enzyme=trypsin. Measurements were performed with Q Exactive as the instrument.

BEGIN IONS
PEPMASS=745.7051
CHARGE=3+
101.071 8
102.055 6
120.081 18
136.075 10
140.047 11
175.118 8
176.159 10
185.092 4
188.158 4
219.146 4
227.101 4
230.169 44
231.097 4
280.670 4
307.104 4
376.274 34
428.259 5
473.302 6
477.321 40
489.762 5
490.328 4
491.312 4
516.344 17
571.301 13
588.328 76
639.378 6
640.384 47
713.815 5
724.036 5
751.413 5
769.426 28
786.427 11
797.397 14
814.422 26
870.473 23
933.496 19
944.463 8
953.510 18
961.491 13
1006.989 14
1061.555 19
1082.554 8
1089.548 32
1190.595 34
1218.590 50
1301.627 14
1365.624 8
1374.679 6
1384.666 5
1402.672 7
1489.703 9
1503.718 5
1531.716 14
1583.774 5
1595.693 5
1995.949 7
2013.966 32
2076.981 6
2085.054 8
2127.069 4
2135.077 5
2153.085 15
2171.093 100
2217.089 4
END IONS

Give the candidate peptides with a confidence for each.
- [TMT6plex]-SRDPEFQEM[Oxidation]TEYTK[TMT6plex] (prob. 0.99)

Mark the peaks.
588.328 → b3
1218.590 → b8
640.384 → y3
230.169 → intact tag
477.321 → y2
376.274 → y1
1190.595 → a8
1089.548 → b7
769.426 → y4
814.422 → b5
870.473 → y5
1061.555 → a7
933.496 → a6
120.081 → Imm-F
953.510 → y6-64
1531.716 → b11-64
797.397 → b5-17
1301.627 → b9-64
961.491 → b6
571.301 → b3-17
786.427 → a5
136.075 → Imm-Y
1082.554 → y7-64
1365.624 → b9
944.463 → b6-17
101.071 → Imm-Q
1402.672 → b10-64
102.055 → Imm-E
473.302 → b2
1583.774 → y11-64
751.413 → y4-18
227.101 → PE internal
231.097 → TE internal

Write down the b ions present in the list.
b2, b3, b5, b6, b7, b8 and b9.

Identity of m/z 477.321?
At m/z 477.321 the ion is y2, which denotes the last 2 residues (TK), charge 1+.

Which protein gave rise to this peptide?
PX domain-containing protein (NEMVEDRAFT_v1g87802, A7RNQ3), residues 172 to 185.

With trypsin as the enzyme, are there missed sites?
The missed-cleavage count is 1, with no cut after R2.